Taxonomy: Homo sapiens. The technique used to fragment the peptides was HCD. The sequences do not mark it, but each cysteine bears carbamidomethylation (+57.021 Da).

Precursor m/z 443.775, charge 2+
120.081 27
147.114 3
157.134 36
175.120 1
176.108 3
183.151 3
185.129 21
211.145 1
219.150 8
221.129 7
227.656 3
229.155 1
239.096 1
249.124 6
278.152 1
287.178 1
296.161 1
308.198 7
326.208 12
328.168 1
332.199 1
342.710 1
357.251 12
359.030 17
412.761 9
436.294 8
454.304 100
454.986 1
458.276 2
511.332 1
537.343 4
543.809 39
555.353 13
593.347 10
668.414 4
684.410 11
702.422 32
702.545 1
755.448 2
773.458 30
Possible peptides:
1. LAFTPPIK (99%)
Modifications: none
Matched intensity: 74%
Cleavages seen: 6 of 7
Order not shown by the fragments: P6-I7
Fragment annotation: 147.114 y1+ +K; 357.251 y3+ +PI; 454.304 y4+ +P; 227.656 y4++; 555.353 y5+ +T; 702.422 y6+ +F; 773.458 y7+ +A; 185.129 b2+ +LA; 332.199 b3+ +F; 436.294 y4-H2O+; 537.343 y5-H2O+; 684.410 y6-H2O+; 342.710 y6-H2O++; 755.448 y7-H2O+; 157.134 a2+; 183.151 internal PI-CO; 211.145 internal PI; 221.129 internal FT-CO; 249.124 internal FT; 278.152 internal TPP-H2O; 296.161 internal TPP; 308.198 internal PPI; 120.081 immonium F